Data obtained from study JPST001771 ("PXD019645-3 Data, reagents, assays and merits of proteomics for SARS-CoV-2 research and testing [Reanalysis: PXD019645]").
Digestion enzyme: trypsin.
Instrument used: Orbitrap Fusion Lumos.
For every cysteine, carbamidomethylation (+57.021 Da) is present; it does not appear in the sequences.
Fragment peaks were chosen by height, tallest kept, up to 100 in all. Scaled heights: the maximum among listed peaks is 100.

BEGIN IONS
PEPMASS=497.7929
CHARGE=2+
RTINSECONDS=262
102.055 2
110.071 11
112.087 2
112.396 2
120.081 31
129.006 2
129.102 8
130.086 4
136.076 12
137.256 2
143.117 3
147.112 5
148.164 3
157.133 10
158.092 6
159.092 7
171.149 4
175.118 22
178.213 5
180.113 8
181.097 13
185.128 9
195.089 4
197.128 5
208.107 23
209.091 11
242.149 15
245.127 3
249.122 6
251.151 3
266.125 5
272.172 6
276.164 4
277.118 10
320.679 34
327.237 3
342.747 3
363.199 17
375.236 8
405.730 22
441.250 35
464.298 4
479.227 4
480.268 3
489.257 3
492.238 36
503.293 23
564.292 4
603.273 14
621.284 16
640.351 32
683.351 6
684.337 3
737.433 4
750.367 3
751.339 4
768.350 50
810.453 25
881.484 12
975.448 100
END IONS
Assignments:
mz,ion
175.118,y1+
276.164,y2+
375.236,y3+
503.293,y4+
640.351,y5+
320.679,y5++
810.453,y7+
405.730,y7++
881.484,y8+
441.250,y8++
185.128,b2+
242.149,b3+
158.092,y1-NH3+
157.133,a2+
110.071,Imm-H
112.087,Imm-R-NH3
Ranked matches:
#1 LAGLHQVTR, probability 99%
Mods: none | Theoretical neutral mass: 993.5720 Da | Bonds covered: 8 of 8 | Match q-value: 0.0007 | Residues the ladder does not order: none